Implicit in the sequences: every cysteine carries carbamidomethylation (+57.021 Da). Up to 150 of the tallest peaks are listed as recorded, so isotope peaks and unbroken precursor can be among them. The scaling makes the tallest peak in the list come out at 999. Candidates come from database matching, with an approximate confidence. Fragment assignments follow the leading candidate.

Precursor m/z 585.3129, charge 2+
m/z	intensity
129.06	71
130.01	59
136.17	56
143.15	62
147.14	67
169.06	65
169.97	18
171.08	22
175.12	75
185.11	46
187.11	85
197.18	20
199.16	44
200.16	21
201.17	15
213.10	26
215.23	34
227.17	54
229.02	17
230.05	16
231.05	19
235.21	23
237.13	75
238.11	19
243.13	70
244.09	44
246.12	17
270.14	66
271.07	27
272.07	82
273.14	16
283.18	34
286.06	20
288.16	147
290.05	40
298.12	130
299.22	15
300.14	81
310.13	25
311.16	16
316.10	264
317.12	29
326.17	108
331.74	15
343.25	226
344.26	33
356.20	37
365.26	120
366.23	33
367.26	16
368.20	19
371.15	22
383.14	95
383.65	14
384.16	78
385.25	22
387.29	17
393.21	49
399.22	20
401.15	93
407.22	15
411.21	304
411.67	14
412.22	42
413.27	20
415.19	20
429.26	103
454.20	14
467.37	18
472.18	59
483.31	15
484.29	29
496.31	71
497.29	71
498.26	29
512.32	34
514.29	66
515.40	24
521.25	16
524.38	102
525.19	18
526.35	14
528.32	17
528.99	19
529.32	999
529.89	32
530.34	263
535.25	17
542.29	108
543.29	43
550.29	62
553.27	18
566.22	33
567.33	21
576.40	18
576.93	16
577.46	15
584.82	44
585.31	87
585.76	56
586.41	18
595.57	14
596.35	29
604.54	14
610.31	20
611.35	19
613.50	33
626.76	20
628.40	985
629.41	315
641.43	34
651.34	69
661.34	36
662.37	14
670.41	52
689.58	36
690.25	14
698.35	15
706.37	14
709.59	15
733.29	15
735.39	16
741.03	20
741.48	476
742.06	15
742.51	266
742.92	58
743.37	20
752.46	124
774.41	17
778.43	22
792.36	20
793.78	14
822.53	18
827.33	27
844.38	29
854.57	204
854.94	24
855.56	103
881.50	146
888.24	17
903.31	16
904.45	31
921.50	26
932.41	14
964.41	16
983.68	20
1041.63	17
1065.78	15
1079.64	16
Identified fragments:
  175.12 y1
  343.25 y3
  529.32 y5
  628.40 y6
  741.48 y7
  854.57 y8
  187.11 b2
  316.10 b3
  429.26 b4
  542.29 b5
  641.43 b6
  326.17 y3-NH3
  169.06 b2-H2O
  298.12 b3-H2O
  411.21 b4-H2O
  524.38 b5-H2O
  288.16 a3
  401.15 a4
  514.29 a5
  670.41 a7
  525.19 b5-H2O+i
  543.29 b5+i
  629.41 y6+i
ID: EGELLVGEPAR [almost certain]
Mods: none | Formula: C50H84N14O18 | Monoisotopic mass: 1168.6088 Da | Matched intensity: 52% | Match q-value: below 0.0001 | Protein match: Chaperone protein DnaK (dnaK, A9A135) | Order taken from the database: E1-G2, G7-E8, P9-A10

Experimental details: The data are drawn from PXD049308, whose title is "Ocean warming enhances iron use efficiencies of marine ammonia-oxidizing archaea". The sample was obtained from Nitrosopumilus maritimus SCM1. Cleavage enzyme: trypsin. The instrument used was Orbitrap Fusion. Low-resolution MS/MS; allow 0.5 m/z on fragment masses.